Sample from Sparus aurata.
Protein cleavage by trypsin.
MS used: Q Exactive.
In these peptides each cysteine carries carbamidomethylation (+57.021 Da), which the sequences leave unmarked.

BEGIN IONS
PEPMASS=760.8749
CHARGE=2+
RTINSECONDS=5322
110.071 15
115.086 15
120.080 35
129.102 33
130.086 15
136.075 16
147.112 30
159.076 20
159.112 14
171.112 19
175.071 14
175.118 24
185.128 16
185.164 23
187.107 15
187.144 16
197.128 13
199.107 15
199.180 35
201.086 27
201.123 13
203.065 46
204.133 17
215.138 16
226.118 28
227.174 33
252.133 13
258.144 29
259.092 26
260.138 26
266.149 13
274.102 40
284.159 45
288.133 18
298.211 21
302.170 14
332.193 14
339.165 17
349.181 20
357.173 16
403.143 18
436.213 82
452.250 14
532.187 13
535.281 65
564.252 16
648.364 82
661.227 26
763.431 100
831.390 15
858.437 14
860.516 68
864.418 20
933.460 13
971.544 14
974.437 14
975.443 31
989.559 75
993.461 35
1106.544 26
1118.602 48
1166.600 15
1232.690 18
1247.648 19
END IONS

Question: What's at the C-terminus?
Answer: Arginine, written R.

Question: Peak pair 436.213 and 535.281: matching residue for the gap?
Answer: Between the peaks lies a gap of 99.068, matching valine (V), for which the residue mass is 99.068.

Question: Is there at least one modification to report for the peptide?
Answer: No modification to report.

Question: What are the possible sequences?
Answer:
  SDAEEEVLLVSSSR (99%)

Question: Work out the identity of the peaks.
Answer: 436.213 = y4 | 648.364 = y6 | 989.559 = y9 | 860.516 = y8 | 535.281 = y5 | 1118.602 = y10 | 203.065 = b2 | 274.102 = b3 | 661.227 = b6 | 175.118 = y1 | 349.181 = y3 | 1247.648 = y11 | 403.143 = b4 | 971.544 = y9-H2O | 175.071 = a2 | 532.187 = b5

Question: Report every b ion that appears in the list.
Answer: b2, b3, b4, b5 and b6.